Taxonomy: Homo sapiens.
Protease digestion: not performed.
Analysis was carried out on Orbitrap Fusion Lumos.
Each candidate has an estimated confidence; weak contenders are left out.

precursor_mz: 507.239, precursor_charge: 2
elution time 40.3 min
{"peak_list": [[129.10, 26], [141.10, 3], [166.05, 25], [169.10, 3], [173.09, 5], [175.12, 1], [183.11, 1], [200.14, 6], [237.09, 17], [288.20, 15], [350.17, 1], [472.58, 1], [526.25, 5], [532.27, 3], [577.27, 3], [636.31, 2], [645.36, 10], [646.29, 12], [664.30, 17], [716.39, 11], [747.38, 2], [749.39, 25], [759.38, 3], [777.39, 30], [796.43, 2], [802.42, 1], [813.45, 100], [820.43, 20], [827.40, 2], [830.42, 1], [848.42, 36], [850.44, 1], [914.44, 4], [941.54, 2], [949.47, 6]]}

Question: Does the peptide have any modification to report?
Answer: Yes: oxidation on M9.

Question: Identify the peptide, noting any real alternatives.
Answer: RAYDASLAM(+15.99) (prob. 85%); or LHPNDSLAM(+15.99) (prob. 15%)
Another sequence also explains some of the peaks.

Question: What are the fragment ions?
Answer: 166.05: y1 | 237.09: y2 | 350.17: y3 | 577.27: b5 | 664.30: b6 | 777.39: b7 | 848.42: b8 | 173.09: y2-CH4SO | 646.29: b6-H2O | 759.38: b7-H2O | 830.42: b8-H2O | 636.31: a6 | 749.39: a7 | 820.43: a8

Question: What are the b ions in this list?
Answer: b5, b6, b7 and b8.

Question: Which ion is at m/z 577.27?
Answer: You are looking at b5 at m/z 577.27, which corresponds to the first 5 residues (RAYDA), charge 1+.